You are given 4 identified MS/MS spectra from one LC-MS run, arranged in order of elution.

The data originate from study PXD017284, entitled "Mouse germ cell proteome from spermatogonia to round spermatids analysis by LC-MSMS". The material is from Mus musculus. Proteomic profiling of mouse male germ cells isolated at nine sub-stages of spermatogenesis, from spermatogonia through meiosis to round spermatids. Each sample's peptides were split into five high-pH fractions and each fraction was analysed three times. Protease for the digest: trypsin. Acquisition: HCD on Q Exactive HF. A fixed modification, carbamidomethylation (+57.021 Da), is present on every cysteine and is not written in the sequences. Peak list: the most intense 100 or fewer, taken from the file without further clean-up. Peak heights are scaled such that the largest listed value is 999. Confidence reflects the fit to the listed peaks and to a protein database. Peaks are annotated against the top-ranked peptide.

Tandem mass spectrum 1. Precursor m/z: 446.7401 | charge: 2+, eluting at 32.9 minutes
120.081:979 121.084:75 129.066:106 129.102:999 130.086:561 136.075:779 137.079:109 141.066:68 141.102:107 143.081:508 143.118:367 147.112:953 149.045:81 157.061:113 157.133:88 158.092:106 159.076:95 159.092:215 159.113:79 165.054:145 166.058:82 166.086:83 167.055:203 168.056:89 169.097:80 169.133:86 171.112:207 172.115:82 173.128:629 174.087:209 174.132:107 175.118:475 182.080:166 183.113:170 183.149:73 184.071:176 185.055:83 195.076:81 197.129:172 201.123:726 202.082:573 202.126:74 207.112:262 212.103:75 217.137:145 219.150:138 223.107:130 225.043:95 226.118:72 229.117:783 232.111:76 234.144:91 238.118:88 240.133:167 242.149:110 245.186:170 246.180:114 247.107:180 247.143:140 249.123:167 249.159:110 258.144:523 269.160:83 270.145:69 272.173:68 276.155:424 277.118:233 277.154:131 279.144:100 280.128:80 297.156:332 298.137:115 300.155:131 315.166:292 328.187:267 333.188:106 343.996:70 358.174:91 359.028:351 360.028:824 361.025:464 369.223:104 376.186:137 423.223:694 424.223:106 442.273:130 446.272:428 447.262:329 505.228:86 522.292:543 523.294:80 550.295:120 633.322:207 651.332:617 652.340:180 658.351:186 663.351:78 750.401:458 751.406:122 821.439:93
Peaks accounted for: 147.112 -> y1, 276.155 -> y2, 423.223 -> y3, 522.292 -> y4, 651.332 -> y5, 750.401 -> y6, 821.439 -> y7, 143.081 -> b2, 242.149 -> b3, 129.102 -> y1-H2O, 130.086 -> y1-NH3, 258.144 -> y2-H2O, 633.322 -> y5-H2O, 300.155 -> internal-AVE, 328.187 -> internal-VEV, 358.174 -> internal-EVF-H2O, 376.186 -> internal-EVF, 505.228 -> internal-EVFE, 120.081 -> Imm-F, 121.084 -> Imm-F+i, 424.223 -> y3+i, 523.294 -> y4+i, 652.340 -> y5+i, 751.406 -> y6+i
Proposed peptide: AAVEVFEK (secure)

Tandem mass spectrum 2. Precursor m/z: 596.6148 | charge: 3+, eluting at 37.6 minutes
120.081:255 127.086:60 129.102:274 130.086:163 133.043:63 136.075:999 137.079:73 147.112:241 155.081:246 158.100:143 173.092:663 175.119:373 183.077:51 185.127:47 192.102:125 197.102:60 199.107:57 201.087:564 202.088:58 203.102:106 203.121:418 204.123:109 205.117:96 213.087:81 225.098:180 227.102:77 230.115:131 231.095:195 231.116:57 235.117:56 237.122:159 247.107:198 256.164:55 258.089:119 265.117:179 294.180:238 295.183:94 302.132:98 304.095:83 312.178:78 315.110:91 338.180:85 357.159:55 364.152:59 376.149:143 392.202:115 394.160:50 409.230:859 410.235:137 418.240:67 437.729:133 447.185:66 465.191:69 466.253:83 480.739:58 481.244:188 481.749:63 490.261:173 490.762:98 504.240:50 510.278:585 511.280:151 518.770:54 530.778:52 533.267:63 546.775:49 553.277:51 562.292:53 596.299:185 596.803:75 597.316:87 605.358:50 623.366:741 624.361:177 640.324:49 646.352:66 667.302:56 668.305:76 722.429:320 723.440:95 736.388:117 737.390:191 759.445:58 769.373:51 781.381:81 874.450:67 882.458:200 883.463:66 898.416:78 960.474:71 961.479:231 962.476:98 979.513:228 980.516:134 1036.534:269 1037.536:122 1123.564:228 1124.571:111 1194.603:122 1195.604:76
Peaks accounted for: 175.119 -> y1, 312.178 -> y2, 409.230 -> y3, 205.117 -> y3²⁺, 510.278 -> y4, 623.366 -> y5, 722.429 -> y6, 882.458 -> y7, 979.513 -> y8, 490.261 -> y8²⁺, 1036.534 -> y9, 518.770 -> y9²⁺, 1123.564 -> y10, 562.292 -> y10²⁺, 1194.603 -> y11, 201.087 -> b2, 364.152 -> b3, 392.202 -> y3-NH3, 553.277 -> y10-H2O²⁺, 183.077 -> b2-H2O, 447.185 -> b4-H2O, 173.092 -> a2, 127.086 -> internal-GP-CO, 155.081 -> internal-GP, 199.107 -> internal-TP, 235.117 -> internal-PH, 237.122 -> internal-YT-CO, 247.107 -> internal-YT-H2O, 258.089 -> internal-PC, 265.117 -> internal-YT, 302.132 -> internal-TEA, 315.110 -> internal-GPC, 357.159 -> internal-PCV, 376.149 -> internal-EYT-H2O, 394.160 -> internal-EYT, 133.043 -> Imm-C(cam), 136.075 -> Imm-Y, 137.079 -> Imm-Y+i, 202.088 -> b2+i, 410.235 -> y3+i, 490.762 -> y8²⁺+i, 511.280 -> y4+i, 883.463 -> y7+i, 980.516 -> y8+i, 1037.536 -> y9+i, 1124.571 -> y10+i, 1195.604 -> y11+i
Proposed peptide: AEYTEASGPCVLTPHR (secure)

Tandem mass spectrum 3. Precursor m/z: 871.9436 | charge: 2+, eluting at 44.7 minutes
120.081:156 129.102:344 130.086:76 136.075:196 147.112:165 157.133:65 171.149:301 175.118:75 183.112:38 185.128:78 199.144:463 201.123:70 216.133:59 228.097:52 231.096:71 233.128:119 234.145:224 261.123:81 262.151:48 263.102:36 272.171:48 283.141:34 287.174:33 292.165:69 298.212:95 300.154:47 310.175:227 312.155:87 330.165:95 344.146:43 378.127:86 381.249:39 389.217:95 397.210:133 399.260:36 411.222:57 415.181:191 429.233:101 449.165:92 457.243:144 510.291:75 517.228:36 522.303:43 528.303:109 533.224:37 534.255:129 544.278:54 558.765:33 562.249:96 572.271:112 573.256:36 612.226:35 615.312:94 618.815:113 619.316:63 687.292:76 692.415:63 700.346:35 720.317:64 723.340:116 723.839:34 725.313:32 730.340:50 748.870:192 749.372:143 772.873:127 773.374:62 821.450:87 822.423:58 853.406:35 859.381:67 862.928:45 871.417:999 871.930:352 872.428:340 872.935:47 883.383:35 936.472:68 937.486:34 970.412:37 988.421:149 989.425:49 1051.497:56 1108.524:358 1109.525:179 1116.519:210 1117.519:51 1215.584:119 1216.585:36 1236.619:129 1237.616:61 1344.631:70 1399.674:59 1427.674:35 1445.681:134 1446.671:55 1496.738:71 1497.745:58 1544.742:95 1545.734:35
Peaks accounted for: 147.112 -> y1, 234.145 -> y2, 397.210 -> y3, 544.278 -> y4, 615.312 -> y5, 730.340 -> y6, 859.381 -> y7, 988.421 -> y8, 1116.519 -> y9, 558.765 -> y9²⁺, 1215.584 -> y10, 1344.631 -> y11, 1445.681 -> y12, 723.340 -> y12²⁺, 1544.742 -> y13, 772.873 -> y13²⁺, 199.144 -> b2, 298.212 -> b3, 399.260 -> b4, 528.303 -> b5, 129.102 -> y1-H2O, 130.086 -> y1-NH3, 216.133 -> y2-H2O, 970.412 -> y8-H2O, 1427.674 -> y12-H2O, 381.249 -> b4-H2O, 510.291 -> b5-H2O, 171.149 -> a2, 183.112 -> internal-VT-H2O, 201.123 -> internal-VT, 231.096 -> internal-TE, 312.155 -> internal-VTE-H2O, 330.165 -> internal-VTE, 429.233 -> internal-VVTE, 120.081 -> Imm-F, 136.075 -> Imm-Y, 723.839 -> y12²⁺+i, 773.374 -> y13²⁺+i, 989.425 -> y8+i, 1117.519 -> y9+i, 1216.585 -> y10+i, 1545.734 -> y13+i
Proposed peptide: VVVTEVKEEDAFYSK (secure)
Likely also present: GSTPYKGDDEGIFISR, charge 2, m/z 871.42; its peaks: 175.118 -> y1, 262.151 -> y2, 522.303 -> y4, 821.450 -> y7, 936.472 -> y8, 1051.497 -> y9, 1108.524 -> y10, 1236.619 -> y11, 1399.674 -> y12, 1496.738 -> y13

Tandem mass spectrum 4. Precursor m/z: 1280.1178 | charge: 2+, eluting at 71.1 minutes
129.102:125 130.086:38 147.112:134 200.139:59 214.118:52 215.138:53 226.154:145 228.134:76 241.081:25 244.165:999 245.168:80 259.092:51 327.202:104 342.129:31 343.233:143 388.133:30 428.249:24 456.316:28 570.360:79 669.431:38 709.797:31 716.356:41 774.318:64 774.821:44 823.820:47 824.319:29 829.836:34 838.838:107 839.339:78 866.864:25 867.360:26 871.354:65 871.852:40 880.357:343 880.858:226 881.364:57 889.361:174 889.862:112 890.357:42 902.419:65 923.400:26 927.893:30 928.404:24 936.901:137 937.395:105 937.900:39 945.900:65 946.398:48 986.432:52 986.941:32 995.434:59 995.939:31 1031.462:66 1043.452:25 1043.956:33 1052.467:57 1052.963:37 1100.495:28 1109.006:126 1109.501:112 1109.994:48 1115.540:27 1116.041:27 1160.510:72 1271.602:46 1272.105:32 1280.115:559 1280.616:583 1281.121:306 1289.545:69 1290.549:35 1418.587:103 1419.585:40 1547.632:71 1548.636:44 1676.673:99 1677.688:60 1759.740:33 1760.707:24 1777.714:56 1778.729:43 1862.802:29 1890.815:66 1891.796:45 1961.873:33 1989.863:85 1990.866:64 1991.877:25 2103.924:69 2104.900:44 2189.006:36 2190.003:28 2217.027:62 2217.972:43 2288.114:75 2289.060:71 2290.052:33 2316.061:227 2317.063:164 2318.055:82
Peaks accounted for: 147.112 -> y1, 244.165 -> y2, 343.233 -> y3, 456.316 -> y4, 570.360 -> y5, 669.431 -> y6, 1115.540 -> y19²⁺, 215.138 -> b2, 716.356 -> b6, 902.419 -> b8, 1031.462 -> b9, 1160.510 -> b10, 1289.545 -> b11, 1418.587 -> b12, 709.797 -> b12²⁺, 1547.632 -> b13, 774.318 -> b13²⁺, 1676.673 -> b14, 838.838 -> b14²⁺, 1777.714 -> b15, 889.361 -> b15²⁺, 1890.815 -> b16, 945.900 -> b16²⁺, 1989.863 -> b17, 995.434 -> b17²⁺, 2103.924 -> b18, 1052.467 -> b18²⁺, 1109.006 -> b19²⁺, 2316.061 -> b20, 129.102 -> y1-H2O, 130.086 -> y1-NH3, 226.154 -> y2-H2O, 829.836 -> b14-H2O²⁺, 1760.707 -> b15-NH3, 880.357 -> b15-H2O²⁺, 936.901 -> b16-H2O²⁺, 986.432 -> b17-H2O²⁺, 1043.452 -> b18-H2O²⁺, 1862.802 -> a16, 1961.873 -> a17, 1271.602 -> prec-NH3²⁺, 1280.115 -> prec²⁺, 200.139 -> internal-NI-CO, 214.118 -> internal-VN, 228.134 -> internal-NI, 241.081 -> internal-EE-H2O, 259.092 -> internal-EE, 327.202 -> internal-LVN, 388.133 -> internal-EEE, 428.249 -> internal-TLVN, 245.168 -> y2+i, 774.821 -> b13²⁺+i, 839.339 -> b14²⁺+i, 880.858 -> b15-H2O²⁺+i, 881.364 -> b15-H2O²⁺+2i, 889.862 -> b15²⁺+i, 890.357 -> b15²⁺+2i, 937.395 -> b16-H2O²⁺+i, 937.900 -> b16-H2O²⁺+2i, 946.398 -> b16²⁺+i, 986.941 -> b17-H2O²⁺+i, 995.939 -> b17²⁺+i, 1043.956 -> b18-H2O²⁺+i, 1052.963 -> b18²⁺+i, 1109.501 -> b19²⁺+i, 1109.994 -> b19²⁺+2i, 1116.041 -> y19²⁺+i, 1272.105 -> prec-NH3²⁺+i, 1280.616 -> prec²⁺+i, 1281.121 -> prec²⁺+2i, 1290.549 -> b11+i, 1419.585 -> b12+i, 1548.636 -> b13+i, 1677.688 -> b14+i, 1778.729 -> b15+i, 1990.866 -> b17+i, 1991.877 -> b17+2i, 2317.063 -> b20+i, 2318.055 -> b20+2i
Proposed peptide: LTDTERGEEEEEEETLVNIVPK (secure)